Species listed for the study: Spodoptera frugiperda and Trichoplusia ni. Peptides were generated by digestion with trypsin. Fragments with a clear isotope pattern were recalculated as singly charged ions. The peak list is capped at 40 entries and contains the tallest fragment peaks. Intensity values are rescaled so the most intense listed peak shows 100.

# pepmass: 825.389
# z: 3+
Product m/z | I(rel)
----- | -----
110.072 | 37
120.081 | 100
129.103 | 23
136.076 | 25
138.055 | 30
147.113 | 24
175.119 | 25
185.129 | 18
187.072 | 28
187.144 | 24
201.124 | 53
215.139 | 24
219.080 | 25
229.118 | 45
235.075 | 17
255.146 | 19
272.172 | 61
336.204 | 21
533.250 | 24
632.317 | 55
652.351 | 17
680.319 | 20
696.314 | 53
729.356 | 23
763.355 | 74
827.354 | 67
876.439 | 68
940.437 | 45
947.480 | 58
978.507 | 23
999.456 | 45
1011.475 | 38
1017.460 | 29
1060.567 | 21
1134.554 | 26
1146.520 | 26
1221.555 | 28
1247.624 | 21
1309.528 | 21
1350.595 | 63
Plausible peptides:
#1 VVHTYEGSGSFGELALMYNM[Oxidation]PR: probable, 95%
Modified residues: oxidation on M20
Theoretical neutral mass: 2473.1406 Da
Explained intensity: 73%
Cleavages seen: 12 of 21
Residues whose order the peaks leave open: V1-H3, T4-E6, G7-S10, F11-G12, N19-M20
Identified fragments: 175.119 y1, 272.172 y2, 533.250 y4, 696.314 y5, 827.354 y6, 940.437 y7, 1011.475 y8, 336.204 b3, 729.356 b6, 1017.460 b10, 1221.555 b12, 1350.595 b13, 255.146 y2-NH3, 632.317 y5-CH4SO, 763.355 y6-CH4SO, 876.439 y7-CH4SO, 947.480 y8-CH4SO, 1060.567 y9-CH4SO, 999.456 b10-H2O, 1146.520 b11-H2O, 185.129 internal LA, 187.072 internal EG, 110.072 H immonium, 120.081 F immonium, 136.076 Y immonium